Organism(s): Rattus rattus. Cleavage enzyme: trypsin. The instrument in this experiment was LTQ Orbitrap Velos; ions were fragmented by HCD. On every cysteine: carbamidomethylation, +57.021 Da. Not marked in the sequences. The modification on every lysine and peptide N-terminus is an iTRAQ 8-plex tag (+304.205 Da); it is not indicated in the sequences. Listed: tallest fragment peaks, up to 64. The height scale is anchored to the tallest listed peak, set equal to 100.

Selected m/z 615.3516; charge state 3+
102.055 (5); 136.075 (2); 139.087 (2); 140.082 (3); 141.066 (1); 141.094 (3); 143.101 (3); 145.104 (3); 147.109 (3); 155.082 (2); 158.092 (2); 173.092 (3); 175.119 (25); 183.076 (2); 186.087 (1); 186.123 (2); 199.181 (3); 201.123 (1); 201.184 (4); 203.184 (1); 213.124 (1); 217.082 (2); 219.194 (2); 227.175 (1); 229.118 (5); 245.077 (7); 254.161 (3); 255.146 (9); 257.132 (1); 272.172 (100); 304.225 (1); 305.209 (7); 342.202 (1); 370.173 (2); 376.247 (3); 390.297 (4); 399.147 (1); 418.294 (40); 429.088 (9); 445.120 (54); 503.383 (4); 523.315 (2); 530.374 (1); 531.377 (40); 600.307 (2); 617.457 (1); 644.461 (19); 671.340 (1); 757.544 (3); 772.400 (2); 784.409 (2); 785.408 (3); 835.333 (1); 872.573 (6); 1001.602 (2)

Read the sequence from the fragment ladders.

Since the precursor at m/z 615.3516 has charge 3+, its neutral mass is 1843.033 Da.

y ions, from the C-terminus, starting at water plus a proton (19.018):
y1 175.119: +156.101 = R
y2 272.172: +97.053 = P
y? 600.307: +328.135 = residues left unassigned
y? 671.340: +71.033 = A
y? 772.400: +101.060 = T
Gap from the last y ion to MH+: 1071.64 = residues left unassigned

b series, read from the N-terminus, beginning at a proton (1.007):
b1 418.294: +417.287 = L/I with the terminal +304.21
b2 531.377: +113.083 = L/I
b3 644.461: +113.084 = L/I
b4 757.544: +113.083 = L/I
b5 872.573: +115.029 = D
b6 1001.602: +129.029 = E

The complement of y 772.400 lies 71.05 from b 1001.602: A

From these steps alone: LLLLDEATA{328.135}PR. Read L as L or I.

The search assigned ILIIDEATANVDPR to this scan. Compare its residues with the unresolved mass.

NVD weighs 328.138, for the gap of 328.135.
Whole peptide: calculated 1843.036 Da, measured 1843.033.

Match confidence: 0.99
Annotated peaks: 175.119 is y1+, 272.172 is y2+, 600.307 is y5+, 671.340 is y6+, 772.400 is y7+, 418.294 is b1+, 531.377 is b2+, 644.461 is b3+, 757.544 is b4+, 872.573 is b5+, 1001.602 is b6+, 158.092 is y1-NH3+, 254.161 is y2-H2O+, 255.146 is y2-NH3+, 370.173 is y3-NH3+, 390.297 is a1+, 503.383 is a2+, 155.082 is internal AT-H2O, 173.092 is internal AT, 186.087 is internal AN, 199.181 is internal LI-CO, 201.123 is internal ID-CO, 217.082 is internal DE-CO, 227.175 is internal LI, 229.118 is internal ID, 245.077 is internal DE, 342.202 is internal IID, 102.055 is immonium E, 305.209 is cleaved tag